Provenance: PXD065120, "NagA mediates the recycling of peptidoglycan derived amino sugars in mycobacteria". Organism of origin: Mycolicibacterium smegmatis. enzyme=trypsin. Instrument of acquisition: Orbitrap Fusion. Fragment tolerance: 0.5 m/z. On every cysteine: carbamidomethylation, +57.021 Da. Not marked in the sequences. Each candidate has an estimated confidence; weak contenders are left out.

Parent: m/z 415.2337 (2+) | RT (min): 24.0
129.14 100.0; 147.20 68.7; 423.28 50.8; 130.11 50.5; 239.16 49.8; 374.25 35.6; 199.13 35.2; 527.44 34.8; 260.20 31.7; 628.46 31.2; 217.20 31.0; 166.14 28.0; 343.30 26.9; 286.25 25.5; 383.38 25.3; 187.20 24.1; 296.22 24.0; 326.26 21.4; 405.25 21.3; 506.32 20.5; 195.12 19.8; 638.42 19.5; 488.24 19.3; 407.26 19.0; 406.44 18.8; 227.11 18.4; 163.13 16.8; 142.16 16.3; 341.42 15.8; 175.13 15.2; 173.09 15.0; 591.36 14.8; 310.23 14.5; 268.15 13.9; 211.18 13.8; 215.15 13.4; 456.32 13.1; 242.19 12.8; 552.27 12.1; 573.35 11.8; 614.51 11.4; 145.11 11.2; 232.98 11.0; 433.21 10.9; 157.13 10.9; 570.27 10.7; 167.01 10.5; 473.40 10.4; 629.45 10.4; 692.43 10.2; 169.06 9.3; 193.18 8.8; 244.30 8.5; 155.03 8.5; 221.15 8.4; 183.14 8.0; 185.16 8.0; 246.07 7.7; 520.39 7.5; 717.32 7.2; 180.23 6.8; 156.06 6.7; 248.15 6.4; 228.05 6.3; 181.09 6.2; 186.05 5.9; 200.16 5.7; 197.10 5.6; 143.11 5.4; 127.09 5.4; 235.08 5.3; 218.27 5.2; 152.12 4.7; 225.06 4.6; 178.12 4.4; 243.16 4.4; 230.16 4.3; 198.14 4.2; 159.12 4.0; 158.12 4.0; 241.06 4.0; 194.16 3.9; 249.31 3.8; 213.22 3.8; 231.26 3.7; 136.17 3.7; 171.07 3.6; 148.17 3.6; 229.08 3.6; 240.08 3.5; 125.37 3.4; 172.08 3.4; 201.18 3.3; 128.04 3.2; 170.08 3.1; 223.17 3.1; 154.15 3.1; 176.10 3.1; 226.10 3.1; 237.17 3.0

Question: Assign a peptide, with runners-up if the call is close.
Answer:
- HTALM(+15.99)LK, 99%

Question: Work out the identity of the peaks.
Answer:
147.20 → y1
260.20 → y2
407.26 → y3
520.39 → y4
591.36 → y5
296.22 → y5^2+
692.43 → y6
239.16 → b2
310.23 → b3
423.28 → b4
570.27 → b5
129.14 → y1-H2O
242.19 → y2-H2O
221.15 → b2-H2O
405.25 → b4-H2O
552.27 → b5-H2O
211.18 → a2

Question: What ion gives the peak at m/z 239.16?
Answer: The identity of the m/z 239.16 peak is b2: the first 2 residues (HT), charge 1+.

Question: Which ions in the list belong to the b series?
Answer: b2, b3, b4 and b5.